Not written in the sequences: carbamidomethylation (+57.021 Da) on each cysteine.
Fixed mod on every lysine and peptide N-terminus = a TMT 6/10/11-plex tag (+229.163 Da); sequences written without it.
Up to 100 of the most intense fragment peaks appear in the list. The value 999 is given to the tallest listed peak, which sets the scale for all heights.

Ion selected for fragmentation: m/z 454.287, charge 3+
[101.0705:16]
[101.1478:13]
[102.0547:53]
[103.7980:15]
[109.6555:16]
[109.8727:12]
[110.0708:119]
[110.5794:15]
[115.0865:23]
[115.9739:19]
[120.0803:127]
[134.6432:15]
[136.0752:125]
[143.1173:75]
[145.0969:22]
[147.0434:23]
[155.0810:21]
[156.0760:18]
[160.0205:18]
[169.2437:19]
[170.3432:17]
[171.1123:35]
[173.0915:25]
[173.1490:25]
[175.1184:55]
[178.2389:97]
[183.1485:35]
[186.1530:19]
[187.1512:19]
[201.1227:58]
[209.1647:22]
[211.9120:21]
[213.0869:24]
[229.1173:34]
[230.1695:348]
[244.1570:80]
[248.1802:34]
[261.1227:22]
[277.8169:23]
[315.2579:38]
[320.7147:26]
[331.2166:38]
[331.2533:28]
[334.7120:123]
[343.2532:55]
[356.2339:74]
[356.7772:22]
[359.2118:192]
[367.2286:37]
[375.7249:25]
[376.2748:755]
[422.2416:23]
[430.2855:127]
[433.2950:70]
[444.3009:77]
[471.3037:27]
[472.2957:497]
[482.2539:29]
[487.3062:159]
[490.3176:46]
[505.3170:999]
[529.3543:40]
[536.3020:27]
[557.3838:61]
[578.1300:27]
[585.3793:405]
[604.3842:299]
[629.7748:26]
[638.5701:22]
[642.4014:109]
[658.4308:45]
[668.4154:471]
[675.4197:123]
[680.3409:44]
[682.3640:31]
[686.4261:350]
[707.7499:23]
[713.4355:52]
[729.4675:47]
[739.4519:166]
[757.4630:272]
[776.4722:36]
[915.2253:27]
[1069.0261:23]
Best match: ELLTAVEK, near certain
Mods: only the fixed ones; Explained intensity: 72%; Bond coverage: 7 of 7; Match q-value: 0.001; Protein: Kynurenine 3-monooxygenase (KMO, A0ABI7WF44); Measured neutral mass: 1359.839 Da
Peak assignments:
Imm-E	102.0547
internal AV-CO	143.1173
internal TA-CO	145.0969
internal TA-H2O	155.0810
internal AV	171.1123
internal TA	173.0915
internal VE-CO	201.1227
internal VE	229.1173
whole tag	230.1695
y2-H2O^2+	244.1570
a1	331.2166
b1	359.2118
y1	376.2748
a2	444.3009
b2	472.2957
y2-H2O	487.3062
y2	505.3170
a3	557.3838
b3	585.3793
y3	604.3842
a4	658.4308
b4-H2O	668.4154
y4	675.4197
b4	686.4261
a5	729.4675
b5-H2O	739.4519
b5	757.4630
y5	776.4722

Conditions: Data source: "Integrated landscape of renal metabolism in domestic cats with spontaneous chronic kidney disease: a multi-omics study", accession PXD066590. The biological source of the sample is Felis catus. Experimental condition: material: kidney cortex. Proteins were digested with trypsin. Instrument: Orbitrap Fusion Lumos.